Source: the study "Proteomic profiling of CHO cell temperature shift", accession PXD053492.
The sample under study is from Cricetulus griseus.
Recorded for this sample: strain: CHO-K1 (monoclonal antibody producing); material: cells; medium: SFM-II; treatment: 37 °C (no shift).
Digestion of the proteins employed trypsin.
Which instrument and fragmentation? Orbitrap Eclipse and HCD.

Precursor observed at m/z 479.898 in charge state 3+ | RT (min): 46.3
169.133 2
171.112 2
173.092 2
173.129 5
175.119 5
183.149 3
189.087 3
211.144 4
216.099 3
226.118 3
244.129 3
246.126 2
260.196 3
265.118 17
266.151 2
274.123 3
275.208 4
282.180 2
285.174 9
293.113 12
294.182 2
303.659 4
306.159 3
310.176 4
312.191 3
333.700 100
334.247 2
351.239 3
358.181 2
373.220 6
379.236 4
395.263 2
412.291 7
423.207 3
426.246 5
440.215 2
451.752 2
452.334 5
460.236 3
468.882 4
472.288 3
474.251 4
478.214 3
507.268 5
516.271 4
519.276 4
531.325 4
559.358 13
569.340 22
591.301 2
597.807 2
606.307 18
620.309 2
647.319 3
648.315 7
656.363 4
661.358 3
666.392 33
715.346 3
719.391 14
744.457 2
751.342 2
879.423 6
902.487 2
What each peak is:
| m/z | ion |
|---|---|
| 175.12 | y1 |
| 531.33 | y4 |
| 902.49 | y7 |
| 451.75 | y7++ |
| 516.27 | y8++ |
| 597.81 | y9++ |
| 507.27 | y8-H2O++ |
| 216.10 | a2 |
Best hit: NEYEEEIVKER
ID confidence: very likely
Modified residues: none
Bond coverage: 5 of 10
Observed mass: 1436.672 Da
Stretches of unproven order: N1-E2, E5-I7, V8-E10
Likely co-fragmented peptide: KAVLFC(cam)LSEDKK, 3+, precursor 479.93. Ions: y2 275.21, b4 412.29, y4 519.28, b5 559.36, y5 606.31, b6 719.39, y7 879.42